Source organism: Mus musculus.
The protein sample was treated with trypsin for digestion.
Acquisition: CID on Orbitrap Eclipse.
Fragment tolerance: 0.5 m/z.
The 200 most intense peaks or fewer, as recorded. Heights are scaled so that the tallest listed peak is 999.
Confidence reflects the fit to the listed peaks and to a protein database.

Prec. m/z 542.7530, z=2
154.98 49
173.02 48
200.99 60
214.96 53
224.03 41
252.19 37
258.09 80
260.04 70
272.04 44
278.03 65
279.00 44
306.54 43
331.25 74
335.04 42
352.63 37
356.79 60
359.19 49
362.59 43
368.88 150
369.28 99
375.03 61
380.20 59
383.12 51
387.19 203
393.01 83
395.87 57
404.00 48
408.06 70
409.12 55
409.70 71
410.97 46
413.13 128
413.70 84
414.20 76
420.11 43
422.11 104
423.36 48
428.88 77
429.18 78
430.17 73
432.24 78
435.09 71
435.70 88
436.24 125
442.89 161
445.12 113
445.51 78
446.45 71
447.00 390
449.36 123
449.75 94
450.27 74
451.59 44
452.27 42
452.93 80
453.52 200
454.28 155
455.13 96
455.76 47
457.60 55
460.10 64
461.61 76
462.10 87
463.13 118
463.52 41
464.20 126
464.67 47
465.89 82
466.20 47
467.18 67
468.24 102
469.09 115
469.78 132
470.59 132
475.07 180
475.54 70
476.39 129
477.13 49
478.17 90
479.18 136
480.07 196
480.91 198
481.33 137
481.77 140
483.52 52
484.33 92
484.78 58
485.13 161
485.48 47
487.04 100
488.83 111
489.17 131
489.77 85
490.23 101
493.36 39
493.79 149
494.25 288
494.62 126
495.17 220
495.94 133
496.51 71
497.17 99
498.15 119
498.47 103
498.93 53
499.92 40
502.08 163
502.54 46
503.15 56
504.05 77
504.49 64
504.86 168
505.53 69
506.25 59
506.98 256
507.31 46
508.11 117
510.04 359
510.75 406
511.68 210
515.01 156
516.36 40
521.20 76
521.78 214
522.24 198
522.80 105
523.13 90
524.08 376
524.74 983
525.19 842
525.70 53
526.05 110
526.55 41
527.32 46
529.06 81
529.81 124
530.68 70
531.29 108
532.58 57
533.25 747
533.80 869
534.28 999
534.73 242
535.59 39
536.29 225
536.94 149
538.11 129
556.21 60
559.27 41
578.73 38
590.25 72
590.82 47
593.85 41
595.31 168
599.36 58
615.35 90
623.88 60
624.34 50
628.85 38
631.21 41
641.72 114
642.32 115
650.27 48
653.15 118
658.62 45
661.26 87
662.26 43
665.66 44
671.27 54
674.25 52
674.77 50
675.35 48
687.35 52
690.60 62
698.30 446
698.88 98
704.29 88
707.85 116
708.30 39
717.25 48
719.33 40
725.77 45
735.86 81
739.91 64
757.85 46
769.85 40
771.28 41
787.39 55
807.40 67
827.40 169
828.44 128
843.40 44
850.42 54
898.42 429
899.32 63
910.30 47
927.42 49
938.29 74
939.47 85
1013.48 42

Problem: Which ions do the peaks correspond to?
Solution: 331.25 y3 | 432.24 y4 | 595.31 y5 | 698.30 y6 | 827.40 y7 | 898.42 y8 | 1013.48 y9 | 258.09 b3 | 387.19 b4 | 653.15 b6 | 938.29 b9 | 369.28 b4-H2O | 359.19 a4 | 533.80 precursor-H2O^2 | 899.32 y8 isotope

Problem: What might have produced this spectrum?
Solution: ADAECYTALK
Estimated confidence: 99%